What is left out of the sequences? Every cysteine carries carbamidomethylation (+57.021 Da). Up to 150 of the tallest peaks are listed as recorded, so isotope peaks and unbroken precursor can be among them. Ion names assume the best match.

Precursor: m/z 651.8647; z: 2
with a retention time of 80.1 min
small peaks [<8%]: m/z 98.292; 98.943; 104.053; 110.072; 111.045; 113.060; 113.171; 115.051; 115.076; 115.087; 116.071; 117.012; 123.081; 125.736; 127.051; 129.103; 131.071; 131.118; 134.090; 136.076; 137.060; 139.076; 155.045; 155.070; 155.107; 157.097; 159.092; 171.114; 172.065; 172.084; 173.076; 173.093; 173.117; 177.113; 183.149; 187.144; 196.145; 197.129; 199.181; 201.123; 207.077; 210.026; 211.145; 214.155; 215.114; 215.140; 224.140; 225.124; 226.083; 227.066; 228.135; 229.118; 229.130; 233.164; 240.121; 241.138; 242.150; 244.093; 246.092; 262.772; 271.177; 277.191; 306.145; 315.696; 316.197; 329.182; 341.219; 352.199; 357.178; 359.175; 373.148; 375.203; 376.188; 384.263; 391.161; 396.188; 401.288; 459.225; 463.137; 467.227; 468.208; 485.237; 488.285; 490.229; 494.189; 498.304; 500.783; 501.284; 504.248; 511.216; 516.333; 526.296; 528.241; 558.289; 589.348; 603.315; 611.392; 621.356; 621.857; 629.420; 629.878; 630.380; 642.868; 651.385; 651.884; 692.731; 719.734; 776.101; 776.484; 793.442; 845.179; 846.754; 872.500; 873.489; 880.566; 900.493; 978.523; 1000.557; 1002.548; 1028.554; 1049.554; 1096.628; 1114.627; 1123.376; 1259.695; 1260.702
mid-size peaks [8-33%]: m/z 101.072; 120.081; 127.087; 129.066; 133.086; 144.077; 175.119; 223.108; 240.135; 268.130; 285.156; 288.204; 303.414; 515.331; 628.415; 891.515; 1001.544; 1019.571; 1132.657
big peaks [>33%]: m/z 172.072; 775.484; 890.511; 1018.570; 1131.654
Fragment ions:
175.119 y1 +R
288.204 y2 +L
401.288 y3 +L
515.331 y4 +N
628.415 y5 +I
775.484 y6 +F
890.511 y7 +D
1018.570 y8 +Q
1131.654 y9 +I
172.072 b1 +(carb)-Q
285.156 b2 +I
528.241 b4 +QD
271.177 y2-NH3
384.263 y3-NH3
498.304 y4-NH3
611.392 y5-NH3
872.500 y7-H2O
873.489 y7-NH3
1000.557 y8-H2O
1001.544 y8-NH3
500.783 y8-H2O++
1114.627 y9-NH3
268.130 b2-NH3
396.188 b3-NH3
511.216 b4-NH3
144.077 a1
214.155 internal IQ-CO
228.135 internal IN
242.150 internal IQ
244.093 internal QD
341.219 internal INL
357.178 internal IQD
375.203 internal FIN
376.188 internal DFI
391.161 internal QDF
488.285 internal FINL
490.229 internal DFIN
504.248 internal IQDF
101.072 imm(Q)
120.081 imm(F)
173.076 b1 isotope
501.284 y8-H2O++ isotope
516.333 y4 isotope
629.420 y5 isotope
776.484 y6 isotope
891.515 y7 isotope
1002.548 y8-NH3 isotope
1019.571 y8 isotope
1132.657 y9 isotope
ID: (carb)-QIQDFINLLR [fairly confident]
Modified residues: carbamylation on the N-terminus
Formula: C58H95N17O17
Calculated mass: 1301.7092 Da
Bond coverage: 9 of 9
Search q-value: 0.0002
Protein match: Biotin carboxyl carrier protein of acetyl-CoA carboxylase (accB, A0A0S4KYU8)

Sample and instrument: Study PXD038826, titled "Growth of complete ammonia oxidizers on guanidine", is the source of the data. Organism(s): Candidatus Nitrospira inopinata. Cells lysed in urea/thiourea, reduced with DTT, alkylated with iodoacetamide, trypsin digested, desalted on C18 ZipTips; nanoLC-MS on Q Exactive HF, Orbitrap MS 350-1550 m/z at 120,000 resolution. Protease used: trypsin. Acquired on Q Exactive HF with HCD.